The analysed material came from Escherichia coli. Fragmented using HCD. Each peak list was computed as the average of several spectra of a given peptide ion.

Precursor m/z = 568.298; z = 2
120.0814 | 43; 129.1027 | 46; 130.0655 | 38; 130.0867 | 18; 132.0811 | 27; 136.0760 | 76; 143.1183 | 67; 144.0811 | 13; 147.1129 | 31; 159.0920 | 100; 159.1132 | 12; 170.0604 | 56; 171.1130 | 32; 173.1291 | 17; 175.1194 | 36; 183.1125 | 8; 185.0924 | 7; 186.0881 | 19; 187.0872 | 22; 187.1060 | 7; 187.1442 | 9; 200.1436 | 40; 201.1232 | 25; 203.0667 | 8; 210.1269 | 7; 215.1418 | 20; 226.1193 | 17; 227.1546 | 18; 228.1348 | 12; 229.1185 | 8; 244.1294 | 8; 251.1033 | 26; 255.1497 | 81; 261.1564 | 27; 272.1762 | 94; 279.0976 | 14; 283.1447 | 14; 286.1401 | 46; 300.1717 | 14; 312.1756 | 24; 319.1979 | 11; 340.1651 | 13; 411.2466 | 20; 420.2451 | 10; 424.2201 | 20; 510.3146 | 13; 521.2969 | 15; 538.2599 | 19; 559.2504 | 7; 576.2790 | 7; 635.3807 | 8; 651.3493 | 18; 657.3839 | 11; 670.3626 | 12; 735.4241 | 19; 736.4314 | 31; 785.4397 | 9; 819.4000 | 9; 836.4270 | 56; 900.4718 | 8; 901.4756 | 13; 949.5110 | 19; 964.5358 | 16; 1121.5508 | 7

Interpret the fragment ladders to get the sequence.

Precursor: m/z 568.298; charge: 2+; neutral mass: 1134.581 Da.

y series read C-terminus first; origin at water plus a proton (19.018):
y1 147.1129: +128.0951 = K
y2 261.1564: +114.0435 = N
y3 424.2201: +163.0637 = Y
y4 538.2599: +114.0398 = N
y5 651.3493: +113.0894 = L/I
y7 836.4270: +185.0777 = a gap that fits A + N, or G + Q (order open)
y8 949.5110: +113.0840 = L/I
From the last y ion to the whole peptide (MH+): 186.08 = W

Result: WL<185.0777>LNYNK, incomplete where a mass is shown. I and L are not distinguished.

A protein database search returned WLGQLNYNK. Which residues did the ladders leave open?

GQ accounts for the 185.0777 gap (calc. 185.080).
Peptide mass: 1134.582 Da (calculated).

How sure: confident, 99%
Fragment ions: y1 at 147.1129, y2 at 261.1564, y3 at 424.2201, y4 at 538.2599, y5 at 651.3493, y7 at 836.4270, y8 at 949.5110, b2 at 300.1717, y1-H2O at 129.1027, y1-NH3 at 130.0867, y2-NH3 at 244.1294, y7-NH3 at 819.4000, a2 at 272.1762, imm Y at 136.0760, imm W at 159.0920